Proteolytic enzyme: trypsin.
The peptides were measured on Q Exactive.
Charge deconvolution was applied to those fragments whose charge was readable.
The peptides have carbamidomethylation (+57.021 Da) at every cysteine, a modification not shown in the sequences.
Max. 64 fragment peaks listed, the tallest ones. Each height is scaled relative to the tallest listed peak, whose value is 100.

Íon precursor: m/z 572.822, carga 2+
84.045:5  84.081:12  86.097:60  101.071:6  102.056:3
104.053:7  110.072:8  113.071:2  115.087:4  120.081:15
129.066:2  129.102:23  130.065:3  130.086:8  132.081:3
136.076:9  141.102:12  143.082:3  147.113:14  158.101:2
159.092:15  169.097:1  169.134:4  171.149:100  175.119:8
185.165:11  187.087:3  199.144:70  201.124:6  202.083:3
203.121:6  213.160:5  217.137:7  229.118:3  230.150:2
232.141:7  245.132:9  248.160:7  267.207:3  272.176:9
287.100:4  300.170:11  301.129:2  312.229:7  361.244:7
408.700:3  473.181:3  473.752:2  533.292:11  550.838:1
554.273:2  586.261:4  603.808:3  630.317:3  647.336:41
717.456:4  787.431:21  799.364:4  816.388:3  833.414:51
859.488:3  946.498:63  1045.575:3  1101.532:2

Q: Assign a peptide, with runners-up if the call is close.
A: VVLWNGDITK
ID confidence: 0.99

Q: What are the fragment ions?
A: immonium K-NH3 84.081 | immonium L/I 86.097 | y1-H2O+ 129.102 | y1-NH3+ 130.086 | y1+ 147.113 | immonium W 159.092 | a2+ 171.149 | VL-CO internal 185.165 | b2+ 199.144 | DI-CO internal 201.124 | VL internal 213.160 | DI internal 229.118 | y2-H2O+ 230.150 | y2+ 248.160 | LW-CO internal 272.176 | NGD internal 287.100 | LW internal 300.170 | WN internal 301.129 | b3+ 312.229 | y3+ 361.244 | y7-NH3++ 408.700 | WNGD internal 473.181 | y8++ 473.752 | y5+ 533.292 | y6+ 647.336 | y7-NH3+ 816.388 | y7+ 833.414 | y8+ 946.498 | y9+ 1045.575

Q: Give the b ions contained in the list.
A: b2 and b3.

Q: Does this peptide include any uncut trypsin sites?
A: No site was missed.